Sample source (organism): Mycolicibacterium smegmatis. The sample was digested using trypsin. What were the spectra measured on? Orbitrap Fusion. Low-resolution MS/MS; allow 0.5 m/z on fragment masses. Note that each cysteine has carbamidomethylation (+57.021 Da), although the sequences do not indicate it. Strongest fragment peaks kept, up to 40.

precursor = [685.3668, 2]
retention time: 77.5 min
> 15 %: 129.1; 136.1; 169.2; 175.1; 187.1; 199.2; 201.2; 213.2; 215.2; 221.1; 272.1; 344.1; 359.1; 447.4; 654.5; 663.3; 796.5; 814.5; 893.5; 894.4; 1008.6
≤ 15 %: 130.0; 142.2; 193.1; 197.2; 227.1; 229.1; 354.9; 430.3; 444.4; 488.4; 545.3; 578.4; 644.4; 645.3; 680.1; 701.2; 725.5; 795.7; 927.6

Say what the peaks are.
175.1 = y1 | 187.1 = a2 | 197.2 = b2-H2O | 215.2 = b2 | 447.4 = y8 2+ | 578.4 = y10 2+ | 645.3 = b6 | 654.5 = y5 | 725.5 = y6 | 796.5 = y7 | 893.5 = y8 | 894.4 = y8 13C | 1008.6 = y9

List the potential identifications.
LTFDPAAFGFKR, very strong

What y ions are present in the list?
y1, y5, y6, y7, y8, y9 and y10.

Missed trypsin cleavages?
After K11; 1 in total.

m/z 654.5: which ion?
m/z 654.5 corresponds to y5, i.e. the last 5 residues (FGFKR), charge 1+.